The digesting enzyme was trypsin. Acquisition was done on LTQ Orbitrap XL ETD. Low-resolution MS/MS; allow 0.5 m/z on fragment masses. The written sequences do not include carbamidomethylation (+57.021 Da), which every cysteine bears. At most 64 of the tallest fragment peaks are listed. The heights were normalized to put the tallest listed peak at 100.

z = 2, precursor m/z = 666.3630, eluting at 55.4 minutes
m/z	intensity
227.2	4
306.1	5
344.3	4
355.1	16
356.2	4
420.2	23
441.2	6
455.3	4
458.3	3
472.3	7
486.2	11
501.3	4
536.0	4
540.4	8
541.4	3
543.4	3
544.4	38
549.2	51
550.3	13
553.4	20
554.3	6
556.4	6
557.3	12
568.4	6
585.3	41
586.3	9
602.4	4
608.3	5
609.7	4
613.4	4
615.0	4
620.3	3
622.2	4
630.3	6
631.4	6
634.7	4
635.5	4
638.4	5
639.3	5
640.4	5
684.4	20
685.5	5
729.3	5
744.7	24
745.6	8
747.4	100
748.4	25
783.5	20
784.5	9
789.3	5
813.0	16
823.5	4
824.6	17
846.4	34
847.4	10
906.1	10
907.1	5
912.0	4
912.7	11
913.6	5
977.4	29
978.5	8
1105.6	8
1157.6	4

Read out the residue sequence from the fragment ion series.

Taking the precursor at m/z 666.3630 with its charge of 2+, we get a neutral mass of 1330.711 Da.

Stepping through the y ions from the C-terminus, beginning from water plus a proton (19.018):
y2 306.1: +287.1 = maybe M + R, or T + W; order not shown
y3 420.2: +114.1 = N
y4 549.2: +129.0 = E
y6 747.4: +198.2 = maybe P + T, or V + V; order not shown
y7 846.4: +99.0 = V
y8 977.4: +131.0 = M
y9 1105.6: +128.2 = K/Q
Beyond the last y ion, up to the whole peptide (MH+): 226.1 = maybe E + P, or L/I + L/I; order not shown

Series: b; read from: N-terminus; start: a proton (1.007):
b2 227.2: +226.2 = maybe E + P, or L/I + L/I; order not shown
b3 355.1: +127.9 = K/Q
b4 486.2: +131.1 = M
b5 585.3: +99.1 = V
b6 684.4: +99.1 = V
b7 783.5: +99.1 = V
b8 912.7: +129.2 = E
b10 1157.6: +244.9 = maybe M + N; order not shown
Difference between MH+ less water and the last b ion: 156.1 = R

Joining the ladders at b 1157.6 and y 306.1: 131.0 = M

These singly charged ions give only part of the sequence: (226.2 Da)(K/Q)MVVVENMR.

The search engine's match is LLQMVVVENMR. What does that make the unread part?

LL accounts for the 226.2 gap (calc. 226.168).
The whole peptide comes to 1330.710 Da, against 1330.711 measured.

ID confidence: 99%
Ions assigned: b2 = 227.2; y2 = 306.1; b3 = 355.1; b3 iso1 = 356.2; y3 = 420.2; a4 = 458.3; b4 = 486.2; y9-H2O++ = 544.4; y4 = 549.2; y4 iso1 = 550.3; y9++ = 553.4; a5 = 557.3; b5-NH3 = 568.4; b5 = 585.3; b5 iso1 = 586.3; y5-H2O = 630.3; b6 = 684.4; b6 iso1 = 685.5; y6-H2O = 729.3; y6 = 747.4; y6 iso1 = 748.4; b7 = 783.5; b7 iso1 = 784.5; y7 = 846.4; y7 iso1 = 847.4; b8 = 912.7; b8 iso1 = 913.6; y8 = 977.4; y8 iso1 = 978.5; y9 = 1105.6; b10 = 1157.6